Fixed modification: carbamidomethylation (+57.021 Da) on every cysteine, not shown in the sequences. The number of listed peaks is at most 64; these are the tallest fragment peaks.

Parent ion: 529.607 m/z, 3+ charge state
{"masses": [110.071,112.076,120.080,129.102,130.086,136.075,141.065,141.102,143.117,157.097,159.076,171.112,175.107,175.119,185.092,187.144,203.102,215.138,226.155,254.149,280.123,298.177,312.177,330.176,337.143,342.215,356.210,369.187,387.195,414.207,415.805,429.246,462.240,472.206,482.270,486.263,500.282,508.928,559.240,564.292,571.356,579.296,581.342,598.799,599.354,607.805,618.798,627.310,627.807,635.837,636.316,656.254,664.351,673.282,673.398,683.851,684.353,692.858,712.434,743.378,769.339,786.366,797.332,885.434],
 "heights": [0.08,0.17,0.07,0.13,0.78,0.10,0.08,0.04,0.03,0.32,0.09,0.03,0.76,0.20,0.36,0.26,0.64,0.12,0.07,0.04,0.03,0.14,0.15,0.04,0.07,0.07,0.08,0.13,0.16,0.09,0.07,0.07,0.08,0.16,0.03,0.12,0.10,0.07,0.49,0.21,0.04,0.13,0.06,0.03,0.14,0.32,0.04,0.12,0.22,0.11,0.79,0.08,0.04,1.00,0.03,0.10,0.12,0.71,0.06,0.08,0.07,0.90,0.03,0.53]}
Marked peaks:
ion	m/z
immonium H	110.071
internal LG-CO	143.117
internal LG	171.112
a(2)	175.107
y(1)	175.119
b(2)-H2O	185.092
internal TL-CO	187.144
b(2)	203.102
internal TL	215.138
y(4)++	280.123
b(3)-H2O	298.177
y(2)	312.177
internal SK[+114.0429]	330.176
y(5)++	337.143
internal K[+114.0429]V	342.215
internal GSK[+114.0429]-H2O	369.187
internal GSK[+114.0429]	387.195
internal SK[+114.0429]V	429.246
y(11)+++	462.240
y(3)	472.206
internal GSK[+114.0429]V	486.263
internal LGSK[+114.0429]	500.282
y(4)	559.240
y(8)++	564.292
y(9)-H2O++	598.799
y(9)++	607.805
y(10)-H2O++	627.310
y(10)-NH3++	627.807
y(10)++	636.316
y(5)-NH3	656.254
y(5)	673.282
y(11)-H2O++	683.851
y(11)-H2O++ iso1	684.353
y(11)++	692.858
y(12)++	743.378
y(6)-NH3	769.339
y(6)	786.366
y(7)	885.434
Sequence: TTLGSK[+114.0429]VINSCHR
Conf.: 99%
Mods: a diglycine remnant of ubiquitin on K6; Elemental formula: C64H111N23O22S; Monoisotopic mass: 1585.7995 Da; Matched intensity: 77%; Cleavages seen: 12 of 12; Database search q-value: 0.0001; Protein match: T-complex protein 1 subunit epsilon (Cct5, P80316); Organism: Mus musculus; Neutral mass: 1585.799 Da; Order taken from the database: none

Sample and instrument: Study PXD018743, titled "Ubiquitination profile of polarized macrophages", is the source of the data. Taxonomy: Mus musculus. Conditions of this sample: material: macrophages; treatment: lipopolysaccharide; extract: K-ε-GG ubiquitin remnant peptide enrichment. Proteins were subjected to digestion with trypsin. These are HCD spectra acquired on Q Exactive.